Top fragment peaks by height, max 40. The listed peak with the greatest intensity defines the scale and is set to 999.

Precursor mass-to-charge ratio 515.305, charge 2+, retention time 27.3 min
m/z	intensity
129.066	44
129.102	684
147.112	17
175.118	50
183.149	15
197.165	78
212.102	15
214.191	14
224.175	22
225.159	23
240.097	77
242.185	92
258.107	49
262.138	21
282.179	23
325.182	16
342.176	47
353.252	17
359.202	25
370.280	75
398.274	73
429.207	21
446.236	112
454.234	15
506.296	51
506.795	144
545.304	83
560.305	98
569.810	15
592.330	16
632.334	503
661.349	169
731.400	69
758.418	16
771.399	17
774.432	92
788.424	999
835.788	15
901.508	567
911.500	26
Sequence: KLGVSVSPSR - very high, 99%
Modifications: none
Calculated mass: 1028.5978 Da
Explained intensity: 67%
Assignments:
175.118  y1
214.191  a2
224.175  b2-H2O
225.159  b2-NH3
242.185  b2
282.179  b3-NH3
342.176  y3-NH3
359.202  y3
370.280  a4
398.274  b4
429.207  y4-NH3
446.236  y4
506.296  precursor-H2O²⁺
506.795  precursor-NH3²⁺
545.304  y5
632.334  y6
731.400  y7
771.399  y8-NH3
788.424  y8
901.508  y9

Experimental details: Organism: Homo sapiens. Proteins were subjected to digestion with trypsin. Frag. method: HCD.